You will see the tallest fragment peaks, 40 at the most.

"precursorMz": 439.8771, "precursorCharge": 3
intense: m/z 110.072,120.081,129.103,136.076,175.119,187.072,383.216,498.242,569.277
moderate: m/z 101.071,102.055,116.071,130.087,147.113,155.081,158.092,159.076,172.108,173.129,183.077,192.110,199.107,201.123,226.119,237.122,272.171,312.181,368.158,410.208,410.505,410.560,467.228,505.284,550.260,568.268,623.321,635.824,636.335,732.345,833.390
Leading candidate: QAGEVTYADAHR, 0.99
Modified residues: none
Bonds covered: 7 of 11
Precursor neutral mass: 1316.609 Da
Annotated peaks:
175.12 → y(1)
312.18 → y(2)
383.22 → y(3)
192.11 → y(3) 2+
498.24 → y(4)
569.28 → y(5)
732.35 → y(6)
833.39 → y(7)
158.09 → y(1)-NH3
183.08 → b(2)-NH3
368.16 → b(4)-H2O
467.23 → b(5)-H2O
568.27 → b(6)-H2O
101.07 → a(1)
172.11 → a(2)
159.08 → internal GE-CO
173.13 → internal VT-CO
187.07 → internal GE
201.12 → internal VT
102.06 → imm E
110.07 → imm H
136.08 → imm Y

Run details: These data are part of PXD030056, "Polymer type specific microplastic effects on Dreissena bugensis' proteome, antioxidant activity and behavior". Origin (species): Dreissena rostriformis bugensis. Sample details: material: digestive gland. Cleavage enzyme: trypsin. The measurements were made on Q Exactive HF-X.